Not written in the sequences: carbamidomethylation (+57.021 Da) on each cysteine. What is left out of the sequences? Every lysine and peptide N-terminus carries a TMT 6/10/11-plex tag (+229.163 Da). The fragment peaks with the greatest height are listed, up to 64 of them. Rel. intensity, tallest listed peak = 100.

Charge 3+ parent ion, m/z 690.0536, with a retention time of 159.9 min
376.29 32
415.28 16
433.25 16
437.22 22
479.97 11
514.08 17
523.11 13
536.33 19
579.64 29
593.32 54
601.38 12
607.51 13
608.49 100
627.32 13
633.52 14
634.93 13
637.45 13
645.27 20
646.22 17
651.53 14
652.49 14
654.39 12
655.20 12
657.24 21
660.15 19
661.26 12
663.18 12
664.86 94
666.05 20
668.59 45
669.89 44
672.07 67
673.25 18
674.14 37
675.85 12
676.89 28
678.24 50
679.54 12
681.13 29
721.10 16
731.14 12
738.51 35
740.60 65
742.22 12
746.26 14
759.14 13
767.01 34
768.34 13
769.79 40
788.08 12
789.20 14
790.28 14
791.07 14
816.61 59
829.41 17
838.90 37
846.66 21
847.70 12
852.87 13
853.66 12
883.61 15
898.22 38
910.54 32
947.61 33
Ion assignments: 437.22 y_3 +YVR | 536.33 y_4 +V | 593.32 y_5 +G | 740.60 y_6 +F | 910.54 y_8 +GI | 676.89 y_12^2+ | 829.41 b_5 | 608.49 b_9^2+ | 664.86 b_10^2+ +I | 738.51 b_11^2+ +F | 767.01 b_12^2+ +G | 816.61 b_13^2+ +V | 898.22 b_14^2+ +Y | 947.61 b_15^2+ +V
Assignment: VVQCISELGIFGVYVR, probability 0.99
Modifications: only the fixed ones; Chemical formula: C92[13C]4H155N22[15N]O25S; Monoisotopic mass: 2067.1390 Da; Precursor mass error: -0.0 ppm; Share of listed intensity explained: 39%; Bond coverage: 10 of 15; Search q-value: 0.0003; Protein match: Glutathione synthetase (GSS, P48637)

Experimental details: Source organism: Homo sapiens. Sample conditions: material: cells; health: high grade serous ovarian cancer; extract: acetyl-lysine peptide enrichment (acetylome); multiplexed conditions: cell line pairs (platinum-sensitive and resistant), carboplatin 8 h, 24 h or vehicle, plus bridge channel. Digestion of the proteins employed trypsin. Instrument used: Orbitrap Fusion. Fragmentation used: CID. Fragments were measured at unit resolution, so match them within 0.5 m/z.